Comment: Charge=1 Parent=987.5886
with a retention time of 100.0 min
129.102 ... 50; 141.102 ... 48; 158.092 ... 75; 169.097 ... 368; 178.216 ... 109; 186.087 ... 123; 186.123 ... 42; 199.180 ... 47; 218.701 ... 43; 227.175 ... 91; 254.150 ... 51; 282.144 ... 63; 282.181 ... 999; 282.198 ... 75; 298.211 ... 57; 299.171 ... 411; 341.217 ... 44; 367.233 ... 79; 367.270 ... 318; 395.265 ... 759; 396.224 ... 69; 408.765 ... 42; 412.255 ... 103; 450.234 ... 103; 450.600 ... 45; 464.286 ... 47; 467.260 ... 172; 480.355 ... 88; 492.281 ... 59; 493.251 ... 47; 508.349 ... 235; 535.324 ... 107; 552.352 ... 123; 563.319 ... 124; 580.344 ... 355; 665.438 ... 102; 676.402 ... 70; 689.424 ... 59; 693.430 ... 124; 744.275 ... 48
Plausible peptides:
1. NALPALLIY, near certain, 99%
Modifications: none
Molecular formula: C48H78N10O12
Theoretical neutral mass: 986.5801 Da
Cleavages seen: 6 of 8
Source protein: Phosducin-like protein (PDCL, Q13371)
Residues: 231-239
Organism: Homo sapiens
Order not shown by the fragments: N1-A2, I8-Y9
Assigned peaks:
689.424  y6
186.087  b2
299.171  b3
396.224  b4
467.260  b5
580.344  b6
693.430  b7
450.234  b5-NH3
563.319  b6-NH3
676.402  b7-NH3
158.092  a2
552.352  a6
665.438  a7
282.181  int(ALP)
298.211  int(ALL)
395.265  int(LPAL)
508.349  int(PALLI)

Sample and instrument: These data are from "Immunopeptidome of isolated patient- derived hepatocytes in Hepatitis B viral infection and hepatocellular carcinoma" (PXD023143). organism=Homo sapiens. Recorded for this sample: extract: HLA-I bound peptides (immunoprecipitation). Measurement was carried out with no protease digestion. Instrument and fragmentation method: Orbitrap Fusion Lumos, HCD.